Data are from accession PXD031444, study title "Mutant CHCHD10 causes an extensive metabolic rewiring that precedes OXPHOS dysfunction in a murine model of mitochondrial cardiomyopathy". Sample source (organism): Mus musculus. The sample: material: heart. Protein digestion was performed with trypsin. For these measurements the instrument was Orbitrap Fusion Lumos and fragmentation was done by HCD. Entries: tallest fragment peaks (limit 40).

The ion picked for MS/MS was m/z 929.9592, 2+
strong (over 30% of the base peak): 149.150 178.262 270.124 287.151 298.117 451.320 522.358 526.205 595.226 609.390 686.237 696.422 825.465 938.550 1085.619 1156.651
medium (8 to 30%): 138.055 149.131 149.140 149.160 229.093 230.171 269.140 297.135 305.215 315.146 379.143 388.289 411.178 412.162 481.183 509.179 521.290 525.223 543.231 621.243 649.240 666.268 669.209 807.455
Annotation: 451.320 -> y1; 522.358 -> y2; 609.390 -> y3; 696.422 -> y4; 825.465 -> y5; 938.550 -> y6; 1085.619 -> y7; 1156.651 -> y8; 315.146 -> b2; 543.231 -> b4; 807.455 -> y5-H2O; 297.135 -> b2-H2O; 298.117 -> b2-NH3; 411.178 -> b3-H2O; 412.162 -> b3-NH3; 525.223 -> b4-H2O; 526.205 -> b4-NH3; 686.237 -> b5-NH3; 287.151 -> a2; 229.093 -> internal NN; 379.143 -> internal C(cam)AF; 305.215 -> cleaved tag
Best match: QWNNC(cam)AFLESSAK(tmtpro) (0.99)
Calculated mass: 1857.9004 Da
Mass error: +1.8 ppm
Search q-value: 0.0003
Taxon: Mus musculus
Measured neutral mass: 1857.904 Da
Residues the ladder does not order: Q1-W2